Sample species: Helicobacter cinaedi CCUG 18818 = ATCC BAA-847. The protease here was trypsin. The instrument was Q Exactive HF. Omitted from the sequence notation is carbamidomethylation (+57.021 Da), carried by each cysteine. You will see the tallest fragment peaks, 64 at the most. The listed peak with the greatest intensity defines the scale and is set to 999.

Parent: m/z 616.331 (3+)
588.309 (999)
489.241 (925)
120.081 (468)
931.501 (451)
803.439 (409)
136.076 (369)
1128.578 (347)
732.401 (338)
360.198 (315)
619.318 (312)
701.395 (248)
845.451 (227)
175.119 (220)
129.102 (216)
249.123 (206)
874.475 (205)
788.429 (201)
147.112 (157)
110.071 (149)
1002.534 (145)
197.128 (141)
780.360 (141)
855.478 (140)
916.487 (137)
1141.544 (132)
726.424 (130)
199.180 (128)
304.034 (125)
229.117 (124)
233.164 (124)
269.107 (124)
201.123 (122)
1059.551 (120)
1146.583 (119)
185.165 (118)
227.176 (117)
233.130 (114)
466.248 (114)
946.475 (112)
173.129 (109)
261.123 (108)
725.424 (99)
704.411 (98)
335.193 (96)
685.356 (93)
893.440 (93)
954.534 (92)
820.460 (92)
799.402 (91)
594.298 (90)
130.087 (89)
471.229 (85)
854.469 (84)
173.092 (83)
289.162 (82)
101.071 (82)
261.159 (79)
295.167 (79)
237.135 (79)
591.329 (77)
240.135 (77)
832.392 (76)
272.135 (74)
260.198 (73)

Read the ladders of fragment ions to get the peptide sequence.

Neutral mass 1845.971 Da (precursor m/z 616.331, 3+).

y series (read from the C-terminus; start 19.018, water plus a proton):
y1 175.119: +156.101 = R
y2 289.162: +114.043 = N
y3 360.198: +71.036 = A
y4 489.241: +129.043 = E
y5 588.309: +99.068 = V
y6 701.395: +113.086 = L/I
y7 788.429: +87.034 = S
y8 845.451: +57.022 = G
y9 916.487: +71.036 = A
What is left from the last y ion to MH+: 930.49 = a stretch that the mass alone does not identify

From the N-terminus, the b series, with one proton (1.007) as its origin:
b? 619.318: +618.311 = a stretch that the mass alone does not identify
b? 732.401: +113.083 = L/I
b? 803.439: +71.038 = A
b? 931.501: +128.062 = Q
b? 1002.534: +71.033 = A
b? 1059.551: +57.017 = G
b? 1146.583: +87.032 = S

Result: [618.311]LAQAGSLVEANR, incomplete where a mass is shown. L stands for leucine or isoleucine, which have the same mass.

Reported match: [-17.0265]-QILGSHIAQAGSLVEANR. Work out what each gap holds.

- [-17.0265]-QILGSH: calculated 618.313, observed 618.311
The peptide's calculated mass is 1845.970 Da.

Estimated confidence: very high
Fragment annotation: 175.119 [y1]; 289.162 [y2]; 360.198 [y3]; 489.241 [y4]; 588.309 [y5]; 701.395 [y6]; 788.429 [y7]; 845.451 [y8]; 916.487 [y9]; 619.318 [b6]; 732.401 [b7]; 803.439 [b8]; 931.501 [b9]; 466.248 [b9++]; 1002.534 [b10]; 1059.551 [b11]; 1146.583 [b12]; 272.135 [y2-NH3]; 471.229 [y4-H2O]; 1128.578 [b12-H2O]; 197.128 [a2]; 704.411 [a7]; 173.129 [int SL-CO]; 199.180 [int IL-CO]; 201.123 [int SL]; 227.176 [int IL]; 229.117 [int VE]; 101.071 [Imm-Q]; 110.071 [Imm-H]